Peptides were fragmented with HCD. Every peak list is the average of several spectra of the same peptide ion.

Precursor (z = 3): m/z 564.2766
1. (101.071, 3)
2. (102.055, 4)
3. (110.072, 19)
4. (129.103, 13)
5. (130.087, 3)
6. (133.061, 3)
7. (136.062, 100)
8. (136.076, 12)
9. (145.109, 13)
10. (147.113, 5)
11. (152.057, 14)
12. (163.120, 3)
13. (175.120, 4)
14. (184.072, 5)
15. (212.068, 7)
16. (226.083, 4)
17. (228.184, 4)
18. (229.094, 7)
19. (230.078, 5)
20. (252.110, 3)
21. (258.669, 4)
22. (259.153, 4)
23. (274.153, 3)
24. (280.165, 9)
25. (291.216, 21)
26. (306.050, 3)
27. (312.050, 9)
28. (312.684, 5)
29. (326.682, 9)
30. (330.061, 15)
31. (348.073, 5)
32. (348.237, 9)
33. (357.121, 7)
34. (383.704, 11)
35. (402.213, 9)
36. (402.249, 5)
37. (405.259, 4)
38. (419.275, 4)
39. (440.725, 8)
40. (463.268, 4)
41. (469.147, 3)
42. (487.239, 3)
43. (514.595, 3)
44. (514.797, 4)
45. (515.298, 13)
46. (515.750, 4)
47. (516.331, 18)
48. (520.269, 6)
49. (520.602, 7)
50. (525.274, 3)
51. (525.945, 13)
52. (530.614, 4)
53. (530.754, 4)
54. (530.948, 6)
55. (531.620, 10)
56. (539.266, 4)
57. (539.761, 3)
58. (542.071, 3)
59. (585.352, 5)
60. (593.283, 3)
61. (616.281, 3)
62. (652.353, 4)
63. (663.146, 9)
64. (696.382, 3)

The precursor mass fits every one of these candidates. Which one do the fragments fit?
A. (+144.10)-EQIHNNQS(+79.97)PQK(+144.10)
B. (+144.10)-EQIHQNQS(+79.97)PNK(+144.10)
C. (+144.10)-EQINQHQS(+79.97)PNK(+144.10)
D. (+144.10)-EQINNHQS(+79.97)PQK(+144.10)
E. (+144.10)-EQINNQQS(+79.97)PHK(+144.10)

A, that is, (+144.10)-EQIHNNQS(+79.97)PQK(+144.10). Compare the matched b and y ions: 11 for A, 7 for B, 5 for C, 8 for D and 4 for E.

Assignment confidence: 0.99
Peaks accounted for: {"291.22": "y_1 +K(+144.10)", "419.28": "y_2 +Q", "516.33": "y_3 +P", "258.67": "y_3(2+)", "274.15": "b_1 +(+144.10)-E", "402.21": "b_2 +Q", "515.30": "b_3 +I", "652.35": "b_4 +H", "326.68": "b_4(2+)", "383.70": "b_5(2+) +N", "440.73": "b_6(2+) +N", "402.25": "y_2-NH3", "585.35": "y_4-H3PO4", "539.27": "b_8-H3PO4(2+)", "531.62": "precursor-H3PO4(3+)", "101.07": "Q immonium", "102.06": "E immonium", "110.07": "H immonium", "145.11": "tag ion", "539.76": "b_8-H3PO4(2+) iso1"}